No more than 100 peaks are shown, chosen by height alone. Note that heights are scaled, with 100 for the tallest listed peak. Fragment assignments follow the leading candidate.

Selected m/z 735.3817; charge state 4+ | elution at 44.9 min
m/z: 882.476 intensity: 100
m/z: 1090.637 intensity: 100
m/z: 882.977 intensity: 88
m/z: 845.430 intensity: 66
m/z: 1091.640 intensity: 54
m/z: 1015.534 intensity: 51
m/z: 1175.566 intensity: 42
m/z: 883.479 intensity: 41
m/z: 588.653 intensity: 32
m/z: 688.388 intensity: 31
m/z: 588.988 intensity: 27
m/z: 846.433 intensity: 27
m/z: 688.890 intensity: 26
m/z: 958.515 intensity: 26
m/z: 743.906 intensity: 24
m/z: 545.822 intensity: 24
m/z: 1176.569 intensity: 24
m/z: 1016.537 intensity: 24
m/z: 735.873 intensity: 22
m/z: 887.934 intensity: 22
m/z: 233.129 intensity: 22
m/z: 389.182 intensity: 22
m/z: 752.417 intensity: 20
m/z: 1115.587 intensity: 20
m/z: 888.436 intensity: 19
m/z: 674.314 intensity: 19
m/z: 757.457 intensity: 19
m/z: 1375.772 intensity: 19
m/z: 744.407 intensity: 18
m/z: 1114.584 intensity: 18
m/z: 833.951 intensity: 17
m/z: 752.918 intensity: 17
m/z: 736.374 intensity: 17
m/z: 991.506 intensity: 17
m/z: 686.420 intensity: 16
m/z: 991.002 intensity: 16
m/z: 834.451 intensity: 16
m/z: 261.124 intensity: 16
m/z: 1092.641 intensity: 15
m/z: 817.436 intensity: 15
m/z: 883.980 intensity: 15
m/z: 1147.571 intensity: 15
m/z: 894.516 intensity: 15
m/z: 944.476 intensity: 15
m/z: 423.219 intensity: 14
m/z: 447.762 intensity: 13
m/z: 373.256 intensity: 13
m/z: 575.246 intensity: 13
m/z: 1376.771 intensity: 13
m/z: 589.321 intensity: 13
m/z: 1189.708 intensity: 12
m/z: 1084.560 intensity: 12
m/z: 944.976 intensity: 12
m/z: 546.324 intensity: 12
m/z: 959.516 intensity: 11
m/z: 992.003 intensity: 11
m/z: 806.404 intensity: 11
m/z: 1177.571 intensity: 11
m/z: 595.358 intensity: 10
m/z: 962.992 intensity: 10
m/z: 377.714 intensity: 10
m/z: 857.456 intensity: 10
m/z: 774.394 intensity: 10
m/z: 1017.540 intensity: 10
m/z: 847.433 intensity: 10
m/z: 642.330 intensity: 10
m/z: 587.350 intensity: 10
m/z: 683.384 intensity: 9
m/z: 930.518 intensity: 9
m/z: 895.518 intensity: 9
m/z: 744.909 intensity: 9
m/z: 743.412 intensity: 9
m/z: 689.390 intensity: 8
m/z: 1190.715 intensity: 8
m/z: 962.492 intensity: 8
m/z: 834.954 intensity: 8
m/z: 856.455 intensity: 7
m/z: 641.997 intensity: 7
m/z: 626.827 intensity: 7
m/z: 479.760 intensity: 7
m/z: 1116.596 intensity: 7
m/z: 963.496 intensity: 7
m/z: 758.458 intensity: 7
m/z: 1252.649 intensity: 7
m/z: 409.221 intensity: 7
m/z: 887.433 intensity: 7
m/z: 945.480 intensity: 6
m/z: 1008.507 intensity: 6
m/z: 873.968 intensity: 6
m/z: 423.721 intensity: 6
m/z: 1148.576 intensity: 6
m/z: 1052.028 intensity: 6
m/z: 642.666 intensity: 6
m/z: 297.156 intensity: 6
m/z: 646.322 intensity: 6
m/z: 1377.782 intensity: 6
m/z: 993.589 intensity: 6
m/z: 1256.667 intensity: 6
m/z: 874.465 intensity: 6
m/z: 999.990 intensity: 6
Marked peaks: 373.256 -> y3 +VVR; 587.350 -> y5 +VD; 686.420 -> y6 +V; 757.457 -> y7 +A; 894.516 -> y8 +H; 447.762 -> y8++; 993.589 -> y9 +V; 1090.637 -> y10 +P; 545.822 -> y10++; 1189.708 -> y11 +V; 595.358 -> y11++; 1375.772 -> y13 +GE; 688.388 -> y13++; 752.417 -> y14++ +Q; 833.951 -> y15++ +Y; 882.476 -> y16++ +P; 588.653 -> y16+++; 962.492 -> y17++ +C[+57.0215]; 641.997 -> y17+++; 991.002 -> y18++ +G; 774.394 -> b7; 845.430 -> b8 +A; 423.219 -> b8++; 958.515 -> b9 +L; 479.760 -> b9++; 1015.534 -> b10 +G; 1175.566 -> b11 +C[+57.0215]; 743.412 -> y14-H2O++; 743.906 -> y14-NH3++; 873.968 -> y16-NH3++; 817.436 -> a8; 930.518 -> a9; 1147.571 -> a11; 233.129 -> internal-PY-CO; 261.124 -> internal-PY; 389.182 -> internal-PYQ; 575.246 -> internal-PYQGE; 674.314 -> internal-PYQGEV; 423.721 -> b8++ iso1; 546.324 -> y10++ iso1; 588.988 -> y16+++ iso1; 589.321 -> y16+++ iso2; 642.330 -> y17+++ iso1; 642.666 -> y17+++ iso2; 688.890 -> y13++ iso1; 689.390 -> y13++ iso2; 744.407 -> y14-NH3++ iso1; 744.909 -> y14-NH3++ iso2; 752.918 -> y14++ iso1; 758.458 -> y7 iso1; 834.451 -> y15++ iso1; 834.954 -> y15++ iso2; 846.433 -> b8 iso1; 847.433 -> b8 iso2; 874.465 -> y16-NH3++ iso1; 882.977 -> y16++ iso1; 883.479 -> y16++ iso2; 883.980 -> y16++ iso3; 895.518 -> y8 iso1; 959.516 -> b9 iso1; 962.992 -> y17++ iso1; 963.496 -> y17++ iso2; 991.506 -> y18++ iso1; 992.003 -> y18++ iso2; 1016.537 -> b10 iso1; 1017.540 -> b10 iso2; 1091.640 -> y10 iso1; 1092.641 -> y10 iso2; 1148.576 -> a11 iso1; 1176.569 -> b11 iso1; 1177.571 -> b11 iso2; 1190.715 -> y11 iso1; 1376.771 -> y13 iso1; 1377.782 -> y13 iso2
Candidate peptides:
- LRGSISC[+57.0215]ALGC[+57.0215]PYQGEVPVHAVVDVVR	99%
Formula: C127H208N38O38S2
Matched intensity: 84%
Bonds covered: 16 of 26
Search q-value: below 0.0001
Taxon: Cupriavidus necator

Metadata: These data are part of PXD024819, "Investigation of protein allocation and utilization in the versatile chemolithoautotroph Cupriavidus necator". The sample material stems from Cupriavidus necator H16. Conditions of this sample: strain: H16 (DSM 428); genome: GCA_000009285.2; material: whole cells; setting: chemostat steady state; medium: minimal medium, ammonium limitation (fructose carbon source); dilution rate: 0.25 per hour. Proteins were digested with trypsin. MS2 spectra: HCD, acquired on Q Exactive HF.